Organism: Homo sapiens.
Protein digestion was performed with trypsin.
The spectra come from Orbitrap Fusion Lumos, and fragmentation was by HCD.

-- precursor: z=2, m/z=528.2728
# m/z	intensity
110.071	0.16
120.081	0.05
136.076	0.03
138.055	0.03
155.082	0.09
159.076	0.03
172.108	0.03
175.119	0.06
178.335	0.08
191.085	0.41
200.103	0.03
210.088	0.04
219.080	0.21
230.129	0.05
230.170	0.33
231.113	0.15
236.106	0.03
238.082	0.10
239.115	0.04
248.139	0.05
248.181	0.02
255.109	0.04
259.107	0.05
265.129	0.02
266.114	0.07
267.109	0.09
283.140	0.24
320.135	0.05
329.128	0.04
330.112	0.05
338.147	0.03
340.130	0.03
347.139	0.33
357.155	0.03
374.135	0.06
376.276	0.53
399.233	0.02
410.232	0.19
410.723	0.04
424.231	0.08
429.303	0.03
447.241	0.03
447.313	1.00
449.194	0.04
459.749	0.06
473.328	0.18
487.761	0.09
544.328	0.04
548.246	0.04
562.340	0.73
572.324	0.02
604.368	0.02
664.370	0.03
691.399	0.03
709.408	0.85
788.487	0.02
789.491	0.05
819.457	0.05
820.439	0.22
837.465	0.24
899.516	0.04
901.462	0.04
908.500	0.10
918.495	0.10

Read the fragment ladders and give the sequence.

The precursor sits at m/z 528.2728 with charge 2+, so the neutral mass is 1054.531 Da.

Series: y; read from: C-terminus; start: water plus a proton (19.018):
y1 376.276: +357.258 = K(+229.16)
y2 447.313: +71.037 = A
y3 562.340: +115.027 = D
y4 709.408: +147.068 = F
y5 837.465: +128.057 = Q
y6 908.500: +71.035 = A
Between the last y ion and the whole peptide (MH+): 147.04 = M(+15.99)

b ions in order from the N-terminus, measured from a proton (1.007):
b2 219.080: +218.073 = a gap that could be A + M(+15.99), or M + S
b3 347.139: +128.059 = Q

The match is M(ox)AQFDAK(tmt) (calculated mass 1054.532 Da).

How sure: high
Assignments:
| m/z | ion |
|---|---|
| 120.081 | immonium F |
| 155.082 | b2-CH4SO |
| 172.108 | int. AQ-CO |
| 191.085 | a2 |
| 200.103 | int. AQ |
| 219.080 | b2 |
| 230.170 | cleaved tag |
| 283.140 | b3-CH4SO |
| 329.128 | b3-H2O |
| 330.112 | b3-NH3 |
| 347.139 | b3 |
| 376.276 | y1 |
| 410.232 | y5-H2O 2+ |
| 410.723 | y5-NH3 2+ |
| 429.303 | y2-H2O |
| 447.313 | y2 |
| 544.328 | y3-H2O |
| 562.340 | y3 |
| 691.399 | y4-H2O |
| 709.408 | y4 |
| 819.457 | y5-H2O |
| 820.439 | y5-NH3 |
| 837.465 | y5 |
| 908.500 | y6 |